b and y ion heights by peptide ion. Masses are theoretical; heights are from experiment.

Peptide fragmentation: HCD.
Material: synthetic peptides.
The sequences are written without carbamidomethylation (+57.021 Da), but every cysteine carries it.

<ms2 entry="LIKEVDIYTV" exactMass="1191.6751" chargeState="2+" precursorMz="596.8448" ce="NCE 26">
<mz>118.086 219.134 227.175 382.197 484.313 487.781 538.305 583.381 698.408 811.492 966.514 974.556 1075.603</mz>
<y>15 100 10 16 5 7 26 11 22 71 19 70 14</y>
<ion>"y1" "y2" "b2" "y3" "b4" "b8++" "b9++" "b5" "b6" "b7" "y8" "b8" "b9"</ion>
</ms2>

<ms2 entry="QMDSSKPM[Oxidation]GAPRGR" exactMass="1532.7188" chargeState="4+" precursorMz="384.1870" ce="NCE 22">
<mz>260.106 286.485 307.180 329.184 358.194 380.698 387.205 425.547 429.224 469.227 493.272 536.788 580.304 637.817</mz>
<y>1 10 2 5 13 3 39 100 32 9 2 3 1 1</y>
<ion>"b2" "y8+++" "y6++" "y9+++" "y10+++" "y7++" "y11+++" "y12+++" "y8++" "y13+++" "y9++" "y10++" "y11++" "y12++"</ion>
</ms2>

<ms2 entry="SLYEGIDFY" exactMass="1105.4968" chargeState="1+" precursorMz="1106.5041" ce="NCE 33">
<mz>182.081 201.123 329.150 364.187 444.177 493.229 550.251 557.261 614.282 663.335 743.325 778.362 906.388</mz>
<y>13 76 74 100 11 40 88 3 5 22 9 18 3</y>
<ion>"y1" "b2" "y2" "b3" "y3" "b4" "b5" "y4" "y5" "b6" "y6" "b7" "y7"</ion>
</ms2>